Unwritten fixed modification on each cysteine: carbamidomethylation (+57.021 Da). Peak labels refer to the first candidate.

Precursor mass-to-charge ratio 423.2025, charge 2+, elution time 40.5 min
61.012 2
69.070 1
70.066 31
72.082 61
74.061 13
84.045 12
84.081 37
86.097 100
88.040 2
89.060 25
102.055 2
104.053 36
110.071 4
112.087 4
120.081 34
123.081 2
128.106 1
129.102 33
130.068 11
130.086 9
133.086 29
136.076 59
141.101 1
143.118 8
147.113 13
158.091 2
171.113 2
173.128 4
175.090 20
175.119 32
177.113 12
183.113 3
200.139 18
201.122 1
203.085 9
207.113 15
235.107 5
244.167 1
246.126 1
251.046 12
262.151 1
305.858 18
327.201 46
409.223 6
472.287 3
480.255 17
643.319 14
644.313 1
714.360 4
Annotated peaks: 175.119 [y1+ +R], 262.151 [y2+ +S], 409.223 [y3+ +F], 480.255 [y4+ +A], 643.319 [y5+ +Y], 714.360 [y6+ +A], 203.085 [b2+ +MA], 158.091 [y1-NH3+], 175.090 [a2+], 104.053 [imm. M], 112.087 [imm. R-NH3], 120.081 [imm. F], 136.076 [imm. Y]
Putative IDs:
1. MAYAFSR [secure]
Mods: none
Neutral mass: 844.390 Da
Order taken from the database: none

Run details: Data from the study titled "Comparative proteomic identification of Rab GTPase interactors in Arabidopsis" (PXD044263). Sample source (organism): Arabidopsis thaliana. Sample conditions: strain: Col-0; material: roots; treatment: naphthyl acetic acid; dose: 5 µM; time: 3 days after treatment (17 days growth); medium: 0.3x Murashige and Skoog, 1% sucrose, liquid; extract: anti-GFP co-immunoprecipitation of crosslinked microsomes. The peptides come from proteins digested with trypsin. The instrument in this experiment was Q Exactive.